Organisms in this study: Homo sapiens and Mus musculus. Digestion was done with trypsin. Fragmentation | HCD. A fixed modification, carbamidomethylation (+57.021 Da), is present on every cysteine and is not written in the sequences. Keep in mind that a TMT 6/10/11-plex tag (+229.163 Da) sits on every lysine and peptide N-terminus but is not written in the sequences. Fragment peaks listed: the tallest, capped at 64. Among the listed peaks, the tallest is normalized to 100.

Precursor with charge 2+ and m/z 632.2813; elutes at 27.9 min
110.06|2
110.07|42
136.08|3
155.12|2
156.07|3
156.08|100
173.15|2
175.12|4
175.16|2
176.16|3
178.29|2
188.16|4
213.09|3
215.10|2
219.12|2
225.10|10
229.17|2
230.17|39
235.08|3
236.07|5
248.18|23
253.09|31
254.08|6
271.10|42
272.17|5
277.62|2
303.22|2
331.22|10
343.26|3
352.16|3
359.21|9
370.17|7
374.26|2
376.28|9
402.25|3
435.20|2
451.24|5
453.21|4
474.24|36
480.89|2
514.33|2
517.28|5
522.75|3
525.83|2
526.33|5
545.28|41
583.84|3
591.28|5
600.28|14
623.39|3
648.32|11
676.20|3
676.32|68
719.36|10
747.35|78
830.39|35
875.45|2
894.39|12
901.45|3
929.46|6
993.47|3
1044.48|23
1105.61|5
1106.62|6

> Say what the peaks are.
y1	156.08
b5	747.35
b4	676.32
y2	271.10
imm(H)	110.07
b3	545.28
tag ion	230.17
b2	474.24
b6-CH4SO	830.39
y2-H2O	253.09
b8-CH4SO	1044.48
parent-CH4SO++	600.28
b6	894.39
a4	648.32
a5	719.36
a1	331.22
b1	359.21
y3	370.17
b7-CH4SO	929.46
a3	517.28
y4-CH4SO	453.21
y3-H2O	352.16
int. VD	215.10

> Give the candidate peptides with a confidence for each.
EDAMAM(+15.99)VDH
Reliability: 99%